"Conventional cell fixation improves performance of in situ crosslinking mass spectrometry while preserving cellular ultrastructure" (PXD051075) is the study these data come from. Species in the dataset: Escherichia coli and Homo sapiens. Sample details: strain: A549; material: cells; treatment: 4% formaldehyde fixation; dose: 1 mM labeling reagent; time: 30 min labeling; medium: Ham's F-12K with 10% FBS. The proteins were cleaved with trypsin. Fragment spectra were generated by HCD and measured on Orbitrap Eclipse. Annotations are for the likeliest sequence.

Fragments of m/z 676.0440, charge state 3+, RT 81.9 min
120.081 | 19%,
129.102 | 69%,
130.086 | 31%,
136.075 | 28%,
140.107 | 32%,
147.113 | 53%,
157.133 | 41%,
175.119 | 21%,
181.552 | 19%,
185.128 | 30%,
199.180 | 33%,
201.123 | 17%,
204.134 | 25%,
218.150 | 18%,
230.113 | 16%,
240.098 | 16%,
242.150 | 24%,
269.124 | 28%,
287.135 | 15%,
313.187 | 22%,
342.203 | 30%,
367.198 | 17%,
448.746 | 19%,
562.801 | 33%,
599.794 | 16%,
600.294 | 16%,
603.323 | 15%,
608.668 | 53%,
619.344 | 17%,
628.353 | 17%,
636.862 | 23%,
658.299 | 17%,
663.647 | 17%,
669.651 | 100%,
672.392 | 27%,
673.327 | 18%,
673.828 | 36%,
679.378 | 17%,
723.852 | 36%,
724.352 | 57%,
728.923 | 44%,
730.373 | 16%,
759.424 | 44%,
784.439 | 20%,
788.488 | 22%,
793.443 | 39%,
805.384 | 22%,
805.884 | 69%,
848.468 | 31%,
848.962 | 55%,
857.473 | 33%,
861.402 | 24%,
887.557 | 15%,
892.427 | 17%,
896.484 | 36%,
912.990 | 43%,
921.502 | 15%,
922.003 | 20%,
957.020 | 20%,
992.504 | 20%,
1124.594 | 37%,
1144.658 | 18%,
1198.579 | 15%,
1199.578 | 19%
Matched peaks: y1 147.113; y2 218.150; y7 788.488; y8 887.557; y10 1144.658; y11²⁺ 636.862; y12²⁺ 728.923; y13²⁺ 793.443; y14²⁺ 857.473; y15²⁺ 921.502; y16²⁺ 957.020; b2 185.128; b3 313.187; y1-H2O 129.102; y1-NH3 130.086; y2-NH3 201.123; y11-NH3²⁺ 628.353; y13-H2O²⁺ 784.439; y14-H2O²⁺ 848.468; y14-NH3²⁺ 848.962; y15-NH3²⁺ 912.990; b15-NH3²⁺ 896.484; a2 157.133; y15²⁺ isotope 922.003
Proposed peptide: LAQQEK[+56.0262]QEQVKIESLAK (0.90)
Elemental formula: C88H152N24O30 | Mass error: -0.2 ppm | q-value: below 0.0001 | Organism: Homo sapiens | Precursor neutral mass: 2025.110 Da | Stretches of unproven order: E8-Q9, K11-L15